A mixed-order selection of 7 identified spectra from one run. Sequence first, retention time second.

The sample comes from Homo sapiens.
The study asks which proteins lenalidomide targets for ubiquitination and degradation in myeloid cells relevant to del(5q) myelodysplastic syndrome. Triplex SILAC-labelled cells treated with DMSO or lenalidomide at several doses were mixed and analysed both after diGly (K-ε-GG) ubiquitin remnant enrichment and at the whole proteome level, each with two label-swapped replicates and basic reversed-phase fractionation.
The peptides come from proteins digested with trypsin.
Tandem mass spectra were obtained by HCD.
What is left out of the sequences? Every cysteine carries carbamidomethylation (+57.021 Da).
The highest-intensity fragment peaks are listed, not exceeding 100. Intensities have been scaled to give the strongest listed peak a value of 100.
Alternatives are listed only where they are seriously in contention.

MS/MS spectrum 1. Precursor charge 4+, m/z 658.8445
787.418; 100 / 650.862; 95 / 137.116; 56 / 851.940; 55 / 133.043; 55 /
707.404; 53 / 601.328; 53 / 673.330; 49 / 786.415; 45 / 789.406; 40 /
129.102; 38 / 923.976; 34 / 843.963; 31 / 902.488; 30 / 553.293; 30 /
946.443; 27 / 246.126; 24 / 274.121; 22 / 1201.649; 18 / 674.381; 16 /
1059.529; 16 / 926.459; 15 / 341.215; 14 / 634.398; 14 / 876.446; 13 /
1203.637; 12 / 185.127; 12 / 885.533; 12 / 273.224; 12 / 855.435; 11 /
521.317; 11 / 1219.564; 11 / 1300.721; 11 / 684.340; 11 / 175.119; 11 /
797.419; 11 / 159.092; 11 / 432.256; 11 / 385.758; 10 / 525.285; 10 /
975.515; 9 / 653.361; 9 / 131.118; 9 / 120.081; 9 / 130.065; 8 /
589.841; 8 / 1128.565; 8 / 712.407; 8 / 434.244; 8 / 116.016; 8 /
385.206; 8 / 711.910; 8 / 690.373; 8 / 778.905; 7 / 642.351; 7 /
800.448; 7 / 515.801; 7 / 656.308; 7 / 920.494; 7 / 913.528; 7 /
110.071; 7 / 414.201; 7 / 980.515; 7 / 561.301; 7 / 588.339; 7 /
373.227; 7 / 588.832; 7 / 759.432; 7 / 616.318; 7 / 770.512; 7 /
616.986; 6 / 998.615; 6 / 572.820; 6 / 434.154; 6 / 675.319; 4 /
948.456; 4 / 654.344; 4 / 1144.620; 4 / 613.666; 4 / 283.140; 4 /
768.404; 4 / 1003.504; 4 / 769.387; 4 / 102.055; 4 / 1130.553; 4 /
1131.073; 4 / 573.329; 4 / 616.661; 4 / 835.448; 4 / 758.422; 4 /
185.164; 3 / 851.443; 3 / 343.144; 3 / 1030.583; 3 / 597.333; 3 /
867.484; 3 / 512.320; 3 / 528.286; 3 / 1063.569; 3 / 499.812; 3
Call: KMLGNEICLCIVGNKIDLEKER
Posterior probability: 0.99
Could also be: nothing close
Fragment ions:
175.119  y1
432.256  y3
561.301  y4
674.381  y5
789.406  y6
902.488  y7
1030.583  y8
515.801  y8++
1144.620  y9
572.820  y9++
1201.649  y10
601.328  y10++
1300.721  y11
650.862  y11++
434.244  y11+++
707.404  y12++
787.418  y13++
525.285  y13+++
843.963  y14++
923.976  y15++
616.318  y15+++
980.515  y16++
373.227  b3
673.330  b6
786.415  b7
946.443  b8
1059.529  b9
1219.564  b10
642.351  y11-NH3++
778.905  y13-NH3++
835.448  y14-NH3++
656.308  b6-NH3
768.404  b7-H2O
769.387  b7-NH3
758.422  a7
654.344  parent-H2O++++
246.126  int IC-CO
274.121  int IC
434.154  int CLC
102.055  imm E
133.043  imm C(cam)
Eluted at 65.4 min

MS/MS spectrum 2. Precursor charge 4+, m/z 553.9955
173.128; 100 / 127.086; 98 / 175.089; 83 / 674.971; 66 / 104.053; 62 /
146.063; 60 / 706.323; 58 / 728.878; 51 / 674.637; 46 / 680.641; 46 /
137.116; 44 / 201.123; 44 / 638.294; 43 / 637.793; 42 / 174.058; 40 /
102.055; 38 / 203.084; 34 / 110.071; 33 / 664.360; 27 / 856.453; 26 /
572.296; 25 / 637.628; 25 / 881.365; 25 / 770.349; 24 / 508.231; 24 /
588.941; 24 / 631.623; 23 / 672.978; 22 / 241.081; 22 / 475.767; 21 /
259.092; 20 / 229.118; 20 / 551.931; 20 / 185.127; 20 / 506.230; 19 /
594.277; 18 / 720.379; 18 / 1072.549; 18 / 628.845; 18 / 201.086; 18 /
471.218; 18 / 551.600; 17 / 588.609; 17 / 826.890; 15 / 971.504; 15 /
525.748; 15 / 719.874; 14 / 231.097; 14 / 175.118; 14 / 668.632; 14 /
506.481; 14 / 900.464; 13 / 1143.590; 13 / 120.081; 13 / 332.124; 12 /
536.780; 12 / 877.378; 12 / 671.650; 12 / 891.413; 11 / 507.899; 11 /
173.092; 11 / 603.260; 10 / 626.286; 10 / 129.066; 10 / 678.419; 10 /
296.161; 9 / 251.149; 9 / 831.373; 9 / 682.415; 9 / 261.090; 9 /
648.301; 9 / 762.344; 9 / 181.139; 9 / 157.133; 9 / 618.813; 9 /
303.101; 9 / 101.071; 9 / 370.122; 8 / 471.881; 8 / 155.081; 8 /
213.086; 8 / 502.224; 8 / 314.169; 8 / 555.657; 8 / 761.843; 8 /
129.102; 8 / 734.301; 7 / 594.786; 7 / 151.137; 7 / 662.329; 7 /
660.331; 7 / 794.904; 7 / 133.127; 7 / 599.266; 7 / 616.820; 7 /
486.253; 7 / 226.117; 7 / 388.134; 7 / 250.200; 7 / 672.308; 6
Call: (+42.01)-MEEELQHSHCVNCVSRR
Posterior probability: 0.99
Could also be: nothing close
Fragment ions:
175.118  y1
525.748  y8++
594.277  y9++
637.793  y10++
706.323  y11++
471.218  y11+++
770.349  y12++
826.890  y13++
551.600  y13+++
891.413  y14++
637.628  y15+++
680.641  y16+++
174.058  b1
303.101  b2
761.843  y12-NH3++
146.063  a1
370.122  int EEE-H2O
388.134  int EEE
101.071  imm Q
102.055  imm E
104.053  imm M
110.071  imm H
551.931  y13+++ isotope
638.294  y10++ isotope
762.344  y12-NH3++ isotope
Eluted at 37.2 min

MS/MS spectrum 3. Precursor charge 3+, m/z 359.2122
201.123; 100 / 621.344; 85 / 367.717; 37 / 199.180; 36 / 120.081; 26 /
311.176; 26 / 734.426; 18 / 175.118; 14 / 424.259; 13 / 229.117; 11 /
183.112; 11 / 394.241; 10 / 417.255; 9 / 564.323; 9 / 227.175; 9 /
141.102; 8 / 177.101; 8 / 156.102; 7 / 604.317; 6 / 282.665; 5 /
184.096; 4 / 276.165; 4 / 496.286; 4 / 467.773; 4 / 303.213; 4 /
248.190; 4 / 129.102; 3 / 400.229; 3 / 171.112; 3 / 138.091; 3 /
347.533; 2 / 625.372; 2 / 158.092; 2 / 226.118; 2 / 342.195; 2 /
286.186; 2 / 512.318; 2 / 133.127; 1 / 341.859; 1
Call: DLLLGFNKR
Posterior probability: 0.99
Could also be: nothing close
Fragment ions:
175.118  y1
303.213  y2
417.255  y3
564.323  y4
282.665  y4++
621.344  y5
311.176  y5++
734.426  y6
367.717  y6++
424.259  y7++
229.117  b2
158.092  y1-NH3
286.186  y2-NH3
400.229  y3-NH3
604.317  y5-NH3
201.123  a2
171.112  int LG
199.180  int LL-CO
227.175  int LL
120.081  imm F
Eluted at 56.3 min

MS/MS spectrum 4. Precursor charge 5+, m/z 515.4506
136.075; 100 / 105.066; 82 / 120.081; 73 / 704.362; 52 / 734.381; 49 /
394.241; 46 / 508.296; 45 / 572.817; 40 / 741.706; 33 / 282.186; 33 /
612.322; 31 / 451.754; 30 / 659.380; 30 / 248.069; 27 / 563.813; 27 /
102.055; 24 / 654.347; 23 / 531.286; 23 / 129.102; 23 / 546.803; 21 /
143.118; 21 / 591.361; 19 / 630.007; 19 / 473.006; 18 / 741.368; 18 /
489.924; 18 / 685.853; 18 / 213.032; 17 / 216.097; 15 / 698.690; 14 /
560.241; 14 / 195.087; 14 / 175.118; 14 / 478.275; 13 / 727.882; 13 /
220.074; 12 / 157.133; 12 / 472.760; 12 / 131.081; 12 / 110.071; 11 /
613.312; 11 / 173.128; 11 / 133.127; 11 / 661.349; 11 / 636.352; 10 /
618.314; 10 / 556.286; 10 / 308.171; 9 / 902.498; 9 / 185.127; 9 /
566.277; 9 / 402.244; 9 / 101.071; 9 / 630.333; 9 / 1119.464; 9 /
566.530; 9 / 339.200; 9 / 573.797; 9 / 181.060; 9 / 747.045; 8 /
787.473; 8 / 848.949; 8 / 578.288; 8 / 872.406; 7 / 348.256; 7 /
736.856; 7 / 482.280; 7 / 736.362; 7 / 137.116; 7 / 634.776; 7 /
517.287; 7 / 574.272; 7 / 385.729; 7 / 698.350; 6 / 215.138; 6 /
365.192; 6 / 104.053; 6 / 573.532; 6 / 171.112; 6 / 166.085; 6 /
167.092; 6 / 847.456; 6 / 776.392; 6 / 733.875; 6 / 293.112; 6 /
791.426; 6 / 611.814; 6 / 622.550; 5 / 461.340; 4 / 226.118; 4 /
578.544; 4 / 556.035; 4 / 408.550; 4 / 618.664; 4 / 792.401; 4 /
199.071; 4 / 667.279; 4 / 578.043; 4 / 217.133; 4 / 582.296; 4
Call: SCSQEERIEFYELDKKENIR
Posterior probability: 0.99
Could also be: nothing close
Fragment ions:
175.118  y1
402.244  y3
531.286  y4
659.380  y5
787.473  y6
394.241  y6++
902.498  y7
451.754  y7++
508.296  y8++
339.200  y8+++
572.817  y9++
654.347  y10++
727.882  y11++
792.401  y12++
848.949  y13++
661.349  y15+++
704.362  y16+++
747.045  y17+++
248.069  b2
1119.464  b9
560.241  b9++
385.729  y6-NH3++
563.813  y9-H2O++
220.074  a2
216.097  int SQ
293.112  int YE
101.071  imm Q
102.055  imm E
120.081  imm F
136.075  imm Y
Eluted at 45.6 min

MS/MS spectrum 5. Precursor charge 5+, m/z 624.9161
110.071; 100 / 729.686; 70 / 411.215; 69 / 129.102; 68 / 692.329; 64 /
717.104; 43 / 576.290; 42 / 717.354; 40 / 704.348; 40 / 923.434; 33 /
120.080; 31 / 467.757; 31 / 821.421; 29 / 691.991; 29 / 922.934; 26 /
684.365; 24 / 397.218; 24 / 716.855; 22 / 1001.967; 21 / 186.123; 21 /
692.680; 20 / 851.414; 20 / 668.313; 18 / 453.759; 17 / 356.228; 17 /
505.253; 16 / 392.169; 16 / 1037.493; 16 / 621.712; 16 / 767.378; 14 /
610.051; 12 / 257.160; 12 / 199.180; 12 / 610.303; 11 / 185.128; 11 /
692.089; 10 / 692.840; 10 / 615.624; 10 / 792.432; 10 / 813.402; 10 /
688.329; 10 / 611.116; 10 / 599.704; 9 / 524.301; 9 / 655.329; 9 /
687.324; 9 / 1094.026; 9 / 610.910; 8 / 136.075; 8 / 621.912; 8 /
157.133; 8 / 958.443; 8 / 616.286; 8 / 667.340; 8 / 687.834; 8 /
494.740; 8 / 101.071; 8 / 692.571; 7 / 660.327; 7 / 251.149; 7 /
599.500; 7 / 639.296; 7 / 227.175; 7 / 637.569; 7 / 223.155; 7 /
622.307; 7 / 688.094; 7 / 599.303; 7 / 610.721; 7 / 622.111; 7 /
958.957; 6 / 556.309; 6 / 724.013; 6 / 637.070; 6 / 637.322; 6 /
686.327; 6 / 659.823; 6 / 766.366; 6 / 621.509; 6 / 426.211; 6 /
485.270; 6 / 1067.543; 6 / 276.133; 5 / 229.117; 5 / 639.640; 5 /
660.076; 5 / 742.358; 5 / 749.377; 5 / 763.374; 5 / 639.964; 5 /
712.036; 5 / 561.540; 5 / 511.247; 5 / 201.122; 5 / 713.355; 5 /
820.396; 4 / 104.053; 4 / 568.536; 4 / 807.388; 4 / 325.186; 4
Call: AGKVEAQHILASAPTDRNLCHFQALGCR
Posterior probability: 0.99
Could also be: nothing close
Fragment ions:
392.169  y3
505.253  y4
576.290  y5
704.348  y6
851.414  y7
426.211  y7++
494.740  y8++
766.366  y12++
511.247  y12+++
922.934  y15++
615.624  y15+++
958.443  y16++
639.296  y16+++
1001.967  y17++
668.313  y17+++
1037.493  y18++
691.991  y18+++
1094.026  y19++
729.686  y19+++
767.378  y20+++
599.303  y26^5
257.160  b3
356.228  b4
485.270  b5
556.309  b6
684.365  b7
821.421  b8
411.215  b8++
467.757  b9++
524.301  b10++
687.324  y6-NH3
120.080  b3-H2O++
667.340  b7-NH3
101.071  a2
621.509  parent-NH3^5
157.133  int LA-CO
185.128  int LA
186.123  int GK
199.180  int IL-CO
201.122  int VE-CO
223.155  int HI-CO
227.175  int IL
229.117  int VE
251.149  int HI
276.133  int FQ
110.071  imm H
599.500  y26^5 isotope
599.704  y26^5 2nd isotope
621.712  parent-NH3^5 isotope
621.912  parent-NH3^5 2nd isotope
622.111  parent-NH3^5 3rd isotope
692.329  y18+++ isotope
923.434  y15++ isotope
Eluted at 52.8 min

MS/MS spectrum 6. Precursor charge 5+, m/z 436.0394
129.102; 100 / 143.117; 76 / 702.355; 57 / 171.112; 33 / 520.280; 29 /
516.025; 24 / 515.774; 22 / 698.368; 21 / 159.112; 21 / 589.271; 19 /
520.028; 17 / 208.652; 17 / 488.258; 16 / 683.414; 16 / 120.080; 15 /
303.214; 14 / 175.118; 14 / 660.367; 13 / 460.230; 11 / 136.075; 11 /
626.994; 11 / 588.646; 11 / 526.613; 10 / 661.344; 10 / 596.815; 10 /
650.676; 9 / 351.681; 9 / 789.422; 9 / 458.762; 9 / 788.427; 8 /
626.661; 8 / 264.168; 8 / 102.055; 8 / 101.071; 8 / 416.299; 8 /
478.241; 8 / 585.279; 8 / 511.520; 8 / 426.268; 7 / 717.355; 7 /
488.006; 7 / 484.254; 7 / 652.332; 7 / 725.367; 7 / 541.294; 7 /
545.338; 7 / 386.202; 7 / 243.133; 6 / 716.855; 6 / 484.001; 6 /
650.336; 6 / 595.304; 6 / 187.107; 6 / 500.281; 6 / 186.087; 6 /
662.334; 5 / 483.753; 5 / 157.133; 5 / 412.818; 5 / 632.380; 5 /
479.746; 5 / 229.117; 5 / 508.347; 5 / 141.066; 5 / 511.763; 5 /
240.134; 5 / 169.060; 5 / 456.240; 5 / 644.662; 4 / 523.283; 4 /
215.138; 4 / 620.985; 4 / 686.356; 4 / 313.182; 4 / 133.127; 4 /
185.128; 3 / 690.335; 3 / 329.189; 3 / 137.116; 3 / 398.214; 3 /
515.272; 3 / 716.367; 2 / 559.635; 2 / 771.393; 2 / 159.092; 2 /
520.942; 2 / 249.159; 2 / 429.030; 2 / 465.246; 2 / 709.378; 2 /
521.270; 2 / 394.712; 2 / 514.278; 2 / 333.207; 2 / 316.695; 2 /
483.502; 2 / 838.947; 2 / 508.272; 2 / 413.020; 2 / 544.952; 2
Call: VKANSVKQEFEKQDELKR
Posterior probability: 0.99
Could also be: nothing close
Fragment ions:
175.118  y1
303.214  y2
416.299  y3
208.652  y3++
545.338  y4
660.367  y5
788.427  y6
394.712  y6++
458.762  y7++
523.283  y8++
596.815  y9++
398.214  y9+++
661.344  y10++
725.367  y11++
789.422  y12++
526.613  y12+++
838.947  y13++
559.635  y13+++
588.646  y14+++
626.661  y15+++
650.336  y16+++
500.281  b5
264.168  y4-H2O++
771.393  y6-NH3
386.202  y6-NH3++
514.278  y8-H2O++
652.332  y10-H2O++
716.367  y11-H2O++
716.855  y11-NH3++
686.356  b12-NH3++
101.071  imm Q
102.055  imm E
120.080  imm F
626.994  y15+++ isotope
650.676  y16+++ isotope
717.355  y11-NH3++ isotope
Eluted at 26.4 min

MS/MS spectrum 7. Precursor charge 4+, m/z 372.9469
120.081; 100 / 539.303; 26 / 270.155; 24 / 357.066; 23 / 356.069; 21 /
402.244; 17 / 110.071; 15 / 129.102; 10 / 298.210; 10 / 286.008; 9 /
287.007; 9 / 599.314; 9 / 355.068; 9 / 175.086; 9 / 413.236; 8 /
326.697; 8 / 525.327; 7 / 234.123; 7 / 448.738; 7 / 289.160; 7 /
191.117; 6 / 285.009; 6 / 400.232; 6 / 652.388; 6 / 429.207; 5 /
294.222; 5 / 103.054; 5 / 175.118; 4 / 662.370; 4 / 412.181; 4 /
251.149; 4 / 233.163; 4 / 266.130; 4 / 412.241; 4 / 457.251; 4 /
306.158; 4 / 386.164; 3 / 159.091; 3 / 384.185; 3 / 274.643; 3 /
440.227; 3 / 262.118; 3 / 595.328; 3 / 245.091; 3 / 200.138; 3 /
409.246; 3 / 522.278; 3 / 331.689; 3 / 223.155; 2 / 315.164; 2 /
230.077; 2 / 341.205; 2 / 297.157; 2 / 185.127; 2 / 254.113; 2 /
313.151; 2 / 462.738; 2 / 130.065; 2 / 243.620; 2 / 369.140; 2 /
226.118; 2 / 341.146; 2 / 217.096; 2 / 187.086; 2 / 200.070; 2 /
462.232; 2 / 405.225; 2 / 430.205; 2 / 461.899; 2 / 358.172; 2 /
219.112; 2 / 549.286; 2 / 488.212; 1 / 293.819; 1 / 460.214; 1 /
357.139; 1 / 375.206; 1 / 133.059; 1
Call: AKDNFNFLHLNR
Posterior probability: 0.99
Could also be: nothing close
Fragment ions:
175.118  y1
289.160  y2
402.244  y3
539.303  y4
270.155  y4++
652.388  y5
326.697  y5++
400.232  y6++
457.251  y7++
200.138  b2
315.164  b3
429.207  b4
522.278  y4-NH3
448.738  y7-NH3++
297.157  b3-H2O
412.181  b4-NH3
223.155  int LH-CO
230.077  int DN
234.123  int NF-CO
251.149  int LH
262.118  int NF
358.172  int KDN
110.071  imm H
120.081  imm F
Eluted at 52.6 min